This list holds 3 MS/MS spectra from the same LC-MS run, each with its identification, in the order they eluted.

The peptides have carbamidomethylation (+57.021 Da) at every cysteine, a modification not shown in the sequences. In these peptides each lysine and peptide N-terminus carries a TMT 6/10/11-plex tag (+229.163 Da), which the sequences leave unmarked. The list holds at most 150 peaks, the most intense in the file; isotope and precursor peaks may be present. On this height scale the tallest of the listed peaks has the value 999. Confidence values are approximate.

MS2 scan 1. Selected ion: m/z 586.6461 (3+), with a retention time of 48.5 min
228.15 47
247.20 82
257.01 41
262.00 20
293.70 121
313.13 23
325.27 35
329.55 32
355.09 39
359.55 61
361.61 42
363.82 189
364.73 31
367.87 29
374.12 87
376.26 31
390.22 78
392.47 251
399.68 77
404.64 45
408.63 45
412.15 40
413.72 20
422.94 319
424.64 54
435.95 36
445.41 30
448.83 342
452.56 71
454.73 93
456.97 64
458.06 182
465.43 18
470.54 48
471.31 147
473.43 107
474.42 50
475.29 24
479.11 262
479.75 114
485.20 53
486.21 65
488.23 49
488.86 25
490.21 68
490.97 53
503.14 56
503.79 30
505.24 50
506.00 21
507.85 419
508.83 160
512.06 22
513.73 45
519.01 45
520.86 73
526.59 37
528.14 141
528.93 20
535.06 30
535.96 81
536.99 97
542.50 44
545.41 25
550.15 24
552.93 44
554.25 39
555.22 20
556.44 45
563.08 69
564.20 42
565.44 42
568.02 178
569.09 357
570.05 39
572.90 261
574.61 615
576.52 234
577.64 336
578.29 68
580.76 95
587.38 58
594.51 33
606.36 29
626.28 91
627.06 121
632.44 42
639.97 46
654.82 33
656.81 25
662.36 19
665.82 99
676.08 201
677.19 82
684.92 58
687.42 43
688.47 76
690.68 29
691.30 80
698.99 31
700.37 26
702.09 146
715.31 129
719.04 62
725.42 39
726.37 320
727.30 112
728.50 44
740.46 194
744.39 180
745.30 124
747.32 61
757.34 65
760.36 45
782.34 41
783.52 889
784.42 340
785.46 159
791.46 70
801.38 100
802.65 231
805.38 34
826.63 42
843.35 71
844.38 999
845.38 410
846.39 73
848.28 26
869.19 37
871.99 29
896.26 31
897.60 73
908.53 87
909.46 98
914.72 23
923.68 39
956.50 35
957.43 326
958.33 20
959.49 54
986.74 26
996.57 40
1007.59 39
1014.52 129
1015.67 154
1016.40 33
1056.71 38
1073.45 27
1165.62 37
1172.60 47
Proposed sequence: QLDEELGGTPVQSR 99%
Assigned peaks: y2+ 262.00, y5++ or b3++ 293.70, y7-H2O++ 363.82, y3+ 390.22, b5++ 422.94, y9-H2O++ 448.83, y9++ 458.06, b2+ 471.31, b7++ 507.85, b9-H2O++ or y11-H2O++ 577.64, prec-H2O+++ 580.76, b10-H2O++ 626.28, b11-H2O++ 676.08, b4+ 715.31, y7+ 744.39, b13-H2O++ 783.52, y8+ 801.38, b5+ 844.38, b5+ M+1 845.38, b6+ 957.43, b6+ M+1 958.33, b7+ 1014.52

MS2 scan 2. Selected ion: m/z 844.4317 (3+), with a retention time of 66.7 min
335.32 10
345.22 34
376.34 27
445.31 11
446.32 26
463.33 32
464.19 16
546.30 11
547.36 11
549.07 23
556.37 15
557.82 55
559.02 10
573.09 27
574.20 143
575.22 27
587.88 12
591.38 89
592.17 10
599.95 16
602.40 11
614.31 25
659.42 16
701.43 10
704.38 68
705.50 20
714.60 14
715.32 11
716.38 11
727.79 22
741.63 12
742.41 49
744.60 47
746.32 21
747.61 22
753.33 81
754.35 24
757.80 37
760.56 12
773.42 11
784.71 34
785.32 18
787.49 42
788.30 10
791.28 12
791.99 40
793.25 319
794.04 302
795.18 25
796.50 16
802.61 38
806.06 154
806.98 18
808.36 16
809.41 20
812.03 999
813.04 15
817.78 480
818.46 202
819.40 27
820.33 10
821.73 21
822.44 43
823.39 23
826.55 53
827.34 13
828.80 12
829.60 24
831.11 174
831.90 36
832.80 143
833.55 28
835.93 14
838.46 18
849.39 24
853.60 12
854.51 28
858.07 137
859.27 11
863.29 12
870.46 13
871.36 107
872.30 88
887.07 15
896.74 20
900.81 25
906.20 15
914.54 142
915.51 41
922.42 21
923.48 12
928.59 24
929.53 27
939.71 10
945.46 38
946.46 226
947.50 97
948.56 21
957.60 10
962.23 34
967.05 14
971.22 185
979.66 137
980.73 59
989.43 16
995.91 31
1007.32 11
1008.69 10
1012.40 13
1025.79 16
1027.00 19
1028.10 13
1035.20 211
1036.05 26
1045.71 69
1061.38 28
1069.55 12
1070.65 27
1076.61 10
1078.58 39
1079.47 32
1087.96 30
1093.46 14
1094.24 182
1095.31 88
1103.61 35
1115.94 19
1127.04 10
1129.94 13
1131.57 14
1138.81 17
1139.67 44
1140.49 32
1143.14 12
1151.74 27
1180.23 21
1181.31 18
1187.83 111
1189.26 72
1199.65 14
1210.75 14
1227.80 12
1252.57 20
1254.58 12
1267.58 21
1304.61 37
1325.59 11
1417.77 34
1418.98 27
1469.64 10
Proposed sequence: N(+0.98)TQPAESRIY(+79.97)DEILQSK 90%
Assigned peaks: b1+ 345.22, y1+ 376.34, y2+ 463.33, b8++ 557.82, b3+ 574.20, b3+ M+1 575.22, y3+ 591.38, b9++ 614.31, y4+ 704.38, y4+ M+1 705.50, b5+ 742.41, y10++ 787.49, b11++ 793.25, y11++ 831.11, b12++ 858.07, b6+ 871.36, b13++ 914.54, y6-H2O+ 928.59, y6-NH3+ 929.53, y6+ 946.46, y6+ M+1 947.50, b14++ 971.22, y14++ 979.66, b15++ 1035.20, b16++ 1078.58, y16++ 1094.24, y8+ 1304.61, y9+ 1417.77

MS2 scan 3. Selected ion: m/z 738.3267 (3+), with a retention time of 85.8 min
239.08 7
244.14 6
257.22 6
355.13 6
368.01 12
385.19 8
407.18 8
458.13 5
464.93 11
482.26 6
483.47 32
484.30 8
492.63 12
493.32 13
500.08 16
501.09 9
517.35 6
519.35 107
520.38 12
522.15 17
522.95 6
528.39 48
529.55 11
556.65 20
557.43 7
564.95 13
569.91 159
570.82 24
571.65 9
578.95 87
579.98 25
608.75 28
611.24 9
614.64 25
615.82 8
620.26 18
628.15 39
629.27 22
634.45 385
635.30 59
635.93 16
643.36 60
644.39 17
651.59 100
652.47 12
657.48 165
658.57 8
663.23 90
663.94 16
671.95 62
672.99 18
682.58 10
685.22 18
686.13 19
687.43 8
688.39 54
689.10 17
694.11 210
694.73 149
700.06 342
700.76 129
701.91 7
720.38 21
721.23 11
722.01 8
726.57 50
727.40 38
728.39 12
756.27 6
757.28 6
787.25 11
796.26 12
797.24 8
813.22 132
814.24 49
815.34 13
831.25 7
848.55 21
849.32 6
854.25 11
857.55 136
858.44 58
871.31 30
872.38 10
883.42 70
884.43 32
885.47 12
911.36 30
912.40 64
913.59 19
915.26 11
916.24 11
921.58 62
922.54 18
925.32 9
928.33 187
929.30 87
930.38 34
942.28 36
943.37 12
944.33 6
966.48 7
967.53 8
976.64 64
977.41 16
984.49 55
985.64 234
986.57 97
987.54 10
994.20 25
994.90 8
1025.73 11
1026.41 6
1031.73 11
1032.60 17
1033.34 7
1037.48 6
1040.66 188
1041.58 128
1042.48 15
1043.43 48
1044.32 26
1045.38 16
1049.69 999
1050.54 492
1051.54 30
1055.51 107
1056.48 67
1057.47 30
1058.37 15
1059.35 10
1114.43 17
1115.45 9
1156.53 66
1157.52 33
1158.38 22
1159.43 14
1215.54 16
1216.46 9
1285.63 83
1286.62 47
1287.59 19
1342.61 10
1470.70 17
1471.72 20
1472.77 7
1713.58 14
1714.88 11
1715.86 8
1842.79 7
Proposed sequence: LDDFYTATEGQY(+79.97)QQQP 90%
Assigned peaks: b8-H2O++ 569.91, b8++ 578.95, b9-H2O++ 634.45, b9++ 643.36, b10-H2O++ or b10-NH3++ 663.23, b10++ 671.95, b4+ 720.38, b4+ M+1 721.23, b12-H2O++ 848.55, b12++ 857.55, y6+ 871.31, y6+ M+1 872.38, b5+ 883.42, b5+ M+1 884.43, y7-NH3+ 911.36, b13-H2O++ 912.40, b13++ 921.58, y7+ 928.33, y7+ M+1 929.30, b14-H2O++ 976.64, b6+ 984.49, b14++ 985.64, b15-H2O++ 1040.66, b15++ 1049.69, b7+ 1055.51, b7+ M+1 1056.48, b8+ 1156.53, b8+ M+1 1157.52, b9+ 1285.63, b9+ M+1 1286.62

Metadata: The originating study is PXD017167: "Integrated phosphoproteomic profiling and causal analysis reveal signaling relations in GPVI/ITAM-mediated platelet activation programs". In terms of species, the sample is from Homo sapiens. The sample: material: washed platelets; clinical group: healthy; extract: phosphotyrosine immunoaffinity enriched peptides. Digestion protease: trypsin. For these measurements the instrument was Orbitrap Fusion ETD and fragmentation was done by CID. The fragment scans are low resolution (about ±0.5 m/z).